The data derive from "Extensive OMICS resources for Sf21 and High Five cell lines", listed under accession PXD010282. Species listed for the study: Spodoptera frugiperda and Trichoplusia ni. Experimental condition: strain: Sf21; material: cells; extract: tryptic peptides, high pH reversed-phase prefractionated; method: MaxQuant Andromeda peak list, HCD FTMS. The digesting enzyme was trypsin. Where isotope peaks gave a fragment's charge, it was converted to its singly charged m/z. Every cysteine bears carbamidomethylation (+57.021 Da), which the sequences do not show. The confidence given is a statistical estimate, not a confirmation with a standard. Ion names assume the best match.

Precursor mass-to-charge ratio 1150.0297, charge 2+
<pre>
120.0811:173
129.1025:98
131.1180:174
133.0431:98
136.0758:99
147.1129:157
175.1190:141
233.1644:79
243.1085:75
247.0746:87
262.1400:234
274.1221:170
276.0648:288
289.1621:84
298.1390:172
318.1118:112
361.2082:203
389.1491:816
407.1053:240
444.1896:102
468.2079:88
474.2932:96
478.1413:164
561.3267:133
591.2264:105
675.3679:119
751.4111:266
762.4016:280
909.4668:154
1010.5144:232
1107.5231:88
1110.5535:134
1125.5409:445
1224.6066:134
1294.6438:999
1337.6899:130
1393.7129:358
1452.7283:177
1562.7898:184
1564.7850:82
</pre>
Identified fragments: {"y1 +K": 147.1129, "y2 +D": 262.1400, "y3 +V": 361.2082, "y4 +L": 474.2932, "y5 +S": 561.3267, "y6 +N": 675.3679, "y7 +S": 762.4016, "y8 +F": 909.4668, "y9 +T": 1010.5144, "y10 +D": 1125.5409, "y11 +V": 1224.6066, "y12 +L": 1337.6899, "y13 +D": 1452.7283, "b2 +LC": 274.1221, "b3 +D": 389.1491, "b5 +MA": 591.2264, "y1-H2O": 129.1025, "y10-H2O": 1107.5231, "DM internal": 247.0746, "CD internal": 276.0648, "DMA internal": 318.1118, "CDM internal": 407.1053, "CDMA internal": 478.1413, "immonium F": 120.0811, "immonium C(cam)": 133.0431}
Rank 1: LCDMAQQDLVDTFSNSLVDK [confident, 99%]
Elemental formula: C96H155N25O36S2
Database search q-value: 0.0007
Protein: Uncharacterized protein LOC118267680 isoform X1 (LOC118267680, A0A9R0D2D1)
Observed mass: 2298.045 Da